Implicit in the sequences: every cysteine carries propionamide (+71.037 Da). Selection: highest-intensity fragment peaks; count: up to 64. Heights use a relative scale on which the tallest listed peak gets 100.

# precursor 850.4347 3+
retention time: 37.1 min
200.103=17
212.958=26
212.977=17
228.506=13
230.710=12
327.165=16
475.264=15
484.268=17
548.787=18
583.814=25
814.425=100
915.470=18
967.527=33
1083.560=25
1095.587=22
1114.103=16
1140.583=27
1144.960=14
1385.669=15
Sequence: ALQRPSAATAQAENGPATPATTEAPK
Match probability: 0.90
Could also be: n/a
Calculated monoisotopic mass: 2548.2881 Da; Precursor error: -2.3 ppm; Share of listed intensity explained: 71%; Cleavages seen: 7 of 25; Protein: Spliceosome associated factor 3, U4/U6 recycling protein (SART3, A0ABI0NTJ2); Location: 919-944; Observed mass: 2548.282 Da
Peaks accounted for:
- 814.43: y8
- 915.47: y9
- 1083.56: y11
- 1140.58: y12
- 967.53: b10
- 484.27: b10++
- 1095.59: b11
- 583.81: b12++
- 475.26: b10-H2O++
- 200.10: int AQ
- 327.17: int PSAA

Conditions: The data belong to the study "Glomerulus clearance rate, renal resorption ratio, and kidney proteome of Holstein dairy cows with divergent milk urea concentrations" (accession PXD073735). The analysed material came from Bos taurus. Recorded for this sample: strain: German Holstein; material: kidney cortex and medulla; medium: total mixed ration, 15% crude protein. The proteins had been digested by trypsin. MS instrument: Q Exactive HF.